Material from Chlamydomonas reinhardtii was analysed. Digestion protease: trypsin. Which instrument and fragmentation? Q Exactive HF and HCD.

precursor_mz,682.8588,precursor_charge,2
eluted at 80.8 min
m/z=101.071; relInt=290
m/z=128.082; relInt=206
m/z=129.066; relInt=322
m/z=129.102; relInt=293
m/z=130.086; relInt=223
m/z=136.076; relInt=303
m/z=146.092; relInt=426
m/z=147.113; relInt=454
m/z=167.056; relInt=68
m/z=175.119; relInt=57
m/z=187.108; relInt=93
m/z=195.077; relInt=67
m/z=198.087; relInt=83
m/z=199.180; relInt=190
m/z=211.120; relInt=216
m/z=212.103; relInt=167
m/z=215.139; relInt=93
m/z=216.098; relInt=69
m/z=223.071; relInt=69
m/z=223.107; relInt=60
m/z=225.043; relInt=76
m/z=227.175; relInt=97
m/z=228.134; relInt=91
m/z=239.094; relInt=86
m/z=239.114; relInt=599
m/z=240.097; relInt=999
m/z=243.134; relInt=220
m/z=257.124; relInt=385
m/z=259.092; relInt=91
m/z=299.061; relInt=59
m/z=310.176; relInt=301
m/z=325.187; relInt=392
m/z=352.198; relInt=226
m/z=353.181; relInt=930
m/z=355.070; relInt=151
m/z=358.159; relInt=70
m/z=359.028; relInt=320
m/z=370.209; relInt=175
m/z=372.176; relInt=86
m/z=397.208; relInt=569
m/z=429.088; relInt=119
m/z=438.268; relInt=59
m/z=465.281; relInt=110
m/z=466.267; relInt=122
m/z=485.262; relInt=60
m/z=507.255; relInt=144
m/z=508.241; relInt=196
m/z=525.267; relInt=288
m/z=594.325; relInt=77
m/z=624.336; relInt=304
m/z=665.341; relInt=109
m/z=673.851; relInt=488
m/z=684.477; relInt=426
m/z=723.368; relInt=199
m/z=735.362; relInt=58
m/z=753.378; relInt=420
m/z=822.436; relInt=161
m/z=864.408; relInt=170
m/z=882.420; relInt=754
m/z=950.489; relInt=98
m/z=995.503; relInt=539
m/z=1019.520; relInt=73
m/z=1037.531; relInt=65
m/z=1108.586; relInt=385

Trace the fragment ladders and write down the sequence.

Precursor record: m/z 682.8588 | charge 2+ | neutral mass 1363.703 Da.

Starting from water plus a proton (19.018), the y series reads from the C-terminus:
y1 147.113: +128.095 = K
y2 310.176: +163.063 = Y
y3 397.208: +87.032 = S
y4 525.267: +128.059 = Q
y5 624.336: +99.069 = V
y6 753.378: +129.042 = E
y7 882.420: +129.042 = E
y8 995.503: +113.083 = L/I
y9 1108.586: +113.083 = L/I
Last y -> MH+ (whole peptide): 256.12 = possibly Q + Q

Take a proton (1.007) as the start and read the b series from the N-terminus:
b2 257.124: +256.117 = possibly Q + Q
b3 370.209: +113.085 = L/I

What the steps support is (256.117 Da)LLEEVQSYK; they leave the rest open. Any L could be I.

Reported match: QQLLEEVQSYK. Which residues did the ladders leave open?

256.117 = QQ (calculated 256.117)
Whole peptide: calculated 1363.698 Da, measured 1363.703.

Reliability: 99%
Labelled peaks: y1 = 147.113; y2 = 310.176; y3 = 397.208; y4 = 525.267; y5 = 624.336; y6 = 753.378; y7 = 882.420; y8 = 995.503; y9 = 1108.586; b2 = 257.124; b3 = 370.209; y1-H2O = 129.102; y1-NH3 = 130.086; y4-H2O = 507.255; y4-NH3 = 508.241; y6-H2O = 735.362; y7-H2O = 864.408; b2-H2O = 239.114; b2-NH3 = 240.097; b3-H2O = 352.198; b3-NH3 = 353.181; b4-H2O = 465.281; b4-NH3 = 466.267; b5-H2O = 594.325; b6-H2O = 723.368; b7-H2O = 822.436; b8-H2O = 950.489; b9-H2O = 1037.531; a1 = 101.071; precursor-H2O²⁺ = 673.851; QS-H2O internal = 198.087; LL-CO internal = 199.180; LE-CO internal = 215.139; QS internal = 216.098; LL internal = 227.175; VQ internal = 228.134; LE internal = 243.134; EE internal = 259.092; EEV internal = 358.159; LEE internal = 372.176; LLEE internal = 485.262; Imm-Y = 136.076